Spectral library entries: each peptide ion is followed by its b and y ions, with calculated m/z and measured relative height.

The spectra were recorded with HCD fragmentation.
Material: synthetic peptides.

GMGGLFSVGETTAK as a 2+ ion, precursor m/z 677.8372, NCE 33
147.11	110	y1
189.07	180	b2
218.15	100	y2
246.09	90	b3
303.11	150	b4
319.20	160	y3
416.20	110	b5
420.25	220	y4
470.24	50	y9^2
549.29	80	y5
563.26	20	b6
606.31	639	y6
705.38	320	y7
792.41	849	y8
939.48	999	y9
1052.56	100	y10
1109.58	70	y11
1166.61	260	y12

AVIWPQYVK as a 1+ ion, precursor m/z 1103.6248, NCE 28
171.11	30	b2
284.20	120	b3
409.24	60	y3
470.28	70	b4
634.36	999	y5
695.39	50	b6
820.44	260	y6
858.45	100	b7
933.52	80	y7
957.52	80	b8

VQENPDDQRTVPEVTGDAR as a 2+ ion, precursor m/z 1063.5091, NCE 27
246.16	888	y2
664.85	999	y12^2
722.36	333	y13^2
844.42	111	y8
885.42	222	y16^2
1880.86	333	b17

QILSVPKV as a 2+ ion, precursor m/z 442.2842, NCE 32
118.09	40	y1
242.15	70	b2
246.18	160	y2
321.71	10	y6^2
343.23	999	y3
355.23	20	b3
383.74	70	b7^2
442.30	130	y4
529.33	180	y5
642.42	160	y6
755.50	20	y7

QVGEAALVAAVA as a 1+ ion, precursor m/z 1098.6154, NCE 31
228.13	288	b2
285.16	102	b3
414.20	203	b4
485.24	322	b5
556.27	863	b6
669.36	999	b7
768.43	542	b8
839.46	559	b9
910.50	406	b10

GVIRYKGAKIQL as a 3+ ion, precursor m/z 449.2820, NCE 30
132.10	230	y1
157.10	250	b2
213.64	20	b4^2
260.16	120	y2
359.22	20	b6^2
373.24	40	y3
379.25	20	y7^2
387.73	50	b7^2
423.25	110	b8^2
426.28	180	b4
487.30	190	b9^2
501.34	40	y4
538.83	310	y9^2
543.84	170	b10^2
572.38	90	y5
589.35	110	b5
595.37	999	y10^2
607.87	200	b11^2
629.40	240	y6
717.44	110	b6
757.49	30	y7
845.50	50	b8
973.59	20	b9

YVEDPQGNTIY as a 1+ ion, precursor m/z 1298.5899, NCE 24
263.14	10	b2
507.21	50	b4
567.28	10	y5
604.26	20	b5
695.34	20	y6
732.32	280	b6
789.34	160	b7
792.39	999	y7
903.38	340	b8
907.42	320	y8
1004.43	500	b9
1036.46	160	y9
1117.52	969	b10
1135.53	10	y10

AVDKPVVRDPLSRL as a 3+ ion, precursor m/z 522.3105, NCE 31
171.11	120	b2
286.14	40	b3
478.29	20	y8^2
490.78	100	b9^2
527.82	30	y9^2
539.31	10	b10^2
576.35	999	y10^2
585.37	270	y5
640.40	330	y11^2
697.91	889	y12^2
700.40	10	y6
747.44	40	y13^2

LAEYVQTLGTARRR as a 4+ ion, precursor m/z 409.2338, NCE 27
175.12	130	y1
185.13	260	b2
277.18	30	y7^3
310.86	20	y8^3
314.17	190	b3
330.21	20	y5^2
353.54	20	y9^3
358.72	410	y6^2
386.57	40	y10^3
415.26	390	y7^2
440.92	70	y11^3
465.78	999	y8^2
477.23	140	b4
483.94	20	y12^3
507.61	50	y13^3
529.81	969	y9^2
576.30	60	b5
579.35	509	y10^2
660.88	360	y11^2
704.36	10	b6
725.40	30	y12^2